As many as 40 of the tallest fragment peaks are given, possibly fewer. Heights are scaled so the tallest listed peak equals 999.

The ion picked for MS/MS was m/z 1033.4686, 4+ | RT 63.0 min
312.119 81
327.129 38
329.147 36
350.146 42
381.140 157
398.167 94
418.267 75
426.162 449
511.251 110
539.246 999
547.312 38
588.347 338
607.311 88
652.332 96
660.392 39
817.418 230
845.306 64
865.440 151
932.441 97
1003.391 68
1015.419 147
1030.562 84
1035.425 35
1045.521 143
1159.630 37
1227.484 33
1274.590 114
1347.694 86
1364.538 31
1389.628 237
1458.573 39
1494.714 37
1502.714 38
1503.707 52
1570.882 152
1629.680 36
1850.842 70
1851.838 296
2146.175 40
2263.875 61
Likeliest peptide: (-17.03)-QEANLLNVDLGDPNDKDC(+57.02)DGIPDHIDNDLDNDGKIDR
Posterior probability: 90%
Cleavages seen: 13 of 36
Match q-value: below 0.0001
Observed mass: 4129.845 Da
Labelled peaks: y5 at 588.347; y7 at 817.418; y8 at 932.441; y9 at 1045.521; y11 at 1274.590; y12 at 1389.628; y13 at 1502.714; y16 at 1851.838; b3 at 312.119; b4 at 426.162; b5 at 539.246; b6 at 652.332; b8 at 865.440; a4 at 398.167; a5 at 511.251; internal DPN at 327.129; internal NVD at 329.147; internal PDH at 350.146; y13 13C at 1503.707

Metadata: Sample species: Schistosoma mansoni. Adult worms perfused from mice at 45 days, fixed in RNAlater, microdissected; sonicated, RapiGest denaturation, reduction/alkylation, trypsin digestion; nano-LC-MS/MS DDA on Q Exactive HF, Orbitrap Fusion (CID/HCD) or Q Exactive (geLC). Sample conditions: material: esophageal fragment; time: adult, 45 days after mouse infection. Digestion was done with trypsin.